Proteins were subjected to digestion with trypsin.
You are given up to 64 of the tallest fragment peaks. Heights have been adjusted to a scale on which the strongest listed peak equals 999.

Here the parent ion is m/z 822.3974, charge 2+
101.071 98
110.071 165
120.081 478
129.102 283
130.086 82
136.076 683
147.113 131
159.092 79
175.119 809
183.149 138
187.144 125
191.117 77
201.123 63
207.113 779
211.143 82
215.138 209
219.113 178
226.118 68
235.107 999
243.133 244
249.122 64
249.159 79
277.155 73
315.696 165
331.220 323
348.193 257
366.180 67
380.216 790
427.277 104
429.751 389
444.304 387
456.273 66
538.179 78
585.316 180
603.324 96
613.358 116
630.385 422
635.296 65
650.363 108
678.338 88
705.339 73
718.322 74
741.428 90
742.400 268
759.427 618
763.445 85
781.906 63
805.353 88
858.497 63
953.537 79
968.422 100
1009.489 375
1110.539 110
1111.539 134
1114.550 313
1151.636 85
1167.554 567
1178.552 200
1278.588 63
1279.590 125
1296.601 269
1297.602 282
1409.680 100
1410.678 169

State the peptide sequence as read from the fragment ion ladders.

The precursor, m/z 822.3974 with charge state 2+, has neutral mass 1642.780 Da.

y ladder (C-terminus first), start = water + proton (19.018):
y1 175.119: +156.101 = R
y2 331.220: +156.101 = R
y3 444.304: +113.084 = L/I
y4 630.385: +186.081 = W
y5 759.427: +129.042 = E
y6 858.497: +99.070 = V
y7 1009.489: +150.992 = C(+47.98)
y8 1110.539: +101.050 = T
y9 1167.554: +57.015 = G
y10 1296.601: +129.047 = E
y11 1409.680: +113.079 = L/I
Whole peptide (MH+) minus the last y ion: 234.11 = a gap that may be A + Y, or F + S, or H + P (this step gives no order)

We read the b series from the N-terminus, starting from a proton (1.007):
b2 235.107: +234.100 = a gap that may be A + Y, or F + S, or H + P (this step gives no order)
b3 348.193: +113.086 = L/I
b ion 635.296: +287.103 = residues not identified by this step

Sequence with mass gaps: <gap 234.100>LEGTC(triox)VEWLRR. Mass does not tell L from I, so L stands for either.

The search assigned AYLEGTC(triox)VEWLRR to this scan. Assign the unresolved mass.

AY weighs 234.100, for the gap of 234.100.
Whole peptide: calculated 1642.777 Da, measured 1642.780.

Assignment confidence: good, 90%
Fragment matches: 175.119 y1, 331.220 y2, 444.304 y3, 630.385 y4, 759.427 y5, 858.497 y6, 429.751 y6++, 1009.489 y7, 1110.539 y8, 1167.554 y9, 1296.601 y10, 1409.680 y11, 705.339 y11++, 235.107 b2, 348.193 b3, 635.296 b6, 427.277 y3-NH3, 613.358 y4-NH3, 742.400 y5-NH3, 1278.588 y10-H2O, 1279.590 y10-NH3, 207.113 a2, 215.138 int LE-CO, 243.133 int LE, 249.159 int YL-CO, 277.155 int YL, 456.273 int WLR, 585.316 int EWLR, 136.076 Y immonium, 159.092 W immonium, 1111.539 y8 iso1, 1297.602 y10 iso1, 1410.678 y11 iso1